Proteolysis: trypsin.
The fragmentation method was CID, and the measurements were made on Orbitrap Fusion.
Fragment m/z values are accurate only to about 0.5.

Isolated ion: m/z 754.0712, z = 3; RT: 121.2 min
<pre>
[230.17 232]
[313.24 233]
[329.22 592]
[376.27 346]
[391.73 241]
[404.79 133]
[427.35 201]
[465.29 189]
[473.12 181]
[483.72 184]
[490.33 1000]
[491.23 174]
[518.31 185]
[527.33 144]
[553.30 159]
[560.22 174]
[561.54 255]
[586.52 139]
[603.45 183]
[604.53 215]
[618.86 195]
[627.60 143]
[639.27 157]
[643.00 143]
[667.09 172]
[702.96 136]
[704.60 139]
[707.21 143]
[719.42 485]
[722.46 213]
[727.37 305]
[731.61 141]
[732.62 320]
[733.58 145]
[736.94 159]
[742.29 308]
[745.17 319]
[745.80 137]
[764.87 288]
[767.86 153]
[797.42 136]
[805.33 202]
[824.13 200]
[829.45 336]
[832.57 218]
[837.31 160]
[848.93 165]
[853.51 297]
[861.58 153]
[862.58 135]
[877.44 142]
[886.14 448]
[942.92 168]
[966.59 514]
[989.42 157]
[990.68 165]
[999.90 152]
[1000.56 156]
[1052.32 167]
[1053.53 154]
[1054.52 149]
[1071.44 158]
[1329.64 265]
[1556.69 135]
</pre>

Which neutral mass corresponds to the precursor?
Neutral mass = 3 × (m/z − 1.00728) = 2259.192 Da.

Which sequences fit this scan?
[+229.1629]-VPGNNAAISSMQEELNK[+229.1629]
P(correct): 0.99
Lower-ranked matches: none in contention

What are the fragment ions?
490.33  y2
329.22  b1
966.59  b8 or y16²⁺
886.14  b15²⁺
376.27  y1
829.45  b14²⁺
732.62  y4
853.51  b7
764.87  b13²⁺
832.57  y13²⁺
604.53  y8²⁺
465.29  b3-H2O
518.31  b9-H2O²⁺
483.72  b8²⁺
603.45  y3
491.23  y2 iso1
942.92  b16²⁺
989.42  y6
861.58  y5
733.58  y4 iso1
527.33  b9²⁺
627.60  b11-H2O²⁺
704.60  y10²⁺

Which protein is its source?
Rho GTPase-activating protein 21 (ARHGAP21, Q5T5U3), residues 1185 to 1201.

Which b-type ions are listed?
b1, b7, b8, b9, b13, b14, b15 and b16.

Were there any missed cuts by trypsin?
Zero.

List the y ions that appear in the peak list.
y1, y2, y3, y4, y5, y6, y8, y10 and y13.